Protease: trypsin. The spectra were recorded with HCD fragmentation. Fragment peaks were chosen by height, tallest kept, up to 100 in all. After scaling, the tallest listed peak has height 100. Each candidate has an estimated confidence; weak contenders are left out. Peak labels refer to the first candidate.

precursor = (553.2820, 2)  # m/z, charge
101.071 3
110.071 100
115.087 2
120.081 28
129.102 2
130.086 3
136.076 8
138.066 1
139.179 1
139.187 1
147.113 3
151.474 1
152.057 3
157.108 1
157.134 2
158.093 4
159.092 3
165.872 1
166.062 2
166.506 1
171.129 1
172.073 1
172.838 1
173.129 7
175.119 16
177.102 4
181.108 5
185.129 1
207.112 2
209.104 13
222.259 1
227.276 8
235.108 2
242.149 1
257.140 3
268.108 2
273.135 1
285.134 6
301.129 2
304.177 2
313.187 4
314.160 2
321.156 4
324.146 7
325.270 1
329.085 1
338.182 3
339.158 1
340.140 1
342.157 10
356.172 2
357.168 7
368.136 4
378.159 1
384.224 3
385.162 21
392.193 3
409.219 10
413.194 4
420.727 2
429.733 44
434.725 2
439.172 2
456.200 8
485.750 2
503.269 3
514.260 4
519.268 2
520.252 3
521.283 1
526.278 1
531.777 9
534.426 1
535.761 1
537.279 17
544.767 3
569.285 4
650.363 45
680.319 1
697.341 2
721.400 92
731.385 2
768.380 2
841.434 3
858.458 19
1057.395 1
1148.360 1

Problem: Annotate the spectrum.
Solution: 175.119 is y1; 338.182 is y2; 409.219 is y3; 537.279 is y4; 650.363 is y5; 721.400 is y6; 858.458 is y7; 429.733 is y7(2+); 503.269 is y8(2+); 385.162 is b3; 456.200 is b4; 569.285 is b5; 697.341 is b6; 768.380 is b7; 157.108 is y1-H2O; 158.093 is y1-NH3; 321.156 is y2-NH3; 392.193 is y3-NH3; 519.268 is y4-H2O; 520.252 is y4-NH3; 841.434 is y7-NH3; 680.319 is b6-NH3; 357.168 is a3; 544.767 is prec-NH3(2+); 157.134 is int(AL-CO); 181.108 is int(HA-CO); 185.129 is int(AL); 207.112 is int(AY-CO); 209.104 is int(HA); 235.108 is int(AY); 242.149 is int(LQ); 257.140 is int(FH-CO); 285.134 is int(FH); 313.187 is int(ALQ); 356.172 is int(FHA); 384.224 is int(ALQA); 101.071 is immonium Q; 110.071 is immonium H; 120.081 is immonium F; 136.076 is immonium Y

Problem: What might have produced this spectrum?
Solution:
1) (carb)-GFHALQAYR 0.85

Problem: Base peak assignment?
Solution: The peak at m/z 110.071 comes from immonium H, that is, the immonium ion of histidine.

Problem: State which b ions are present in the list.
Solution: b3, b4, b5, b6 and b7.

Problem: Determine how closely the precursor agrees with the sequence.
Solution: The computed m/z is 553.2805; the error is therefore +2.7 ppm.

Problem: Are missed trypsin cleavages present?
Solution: There are none.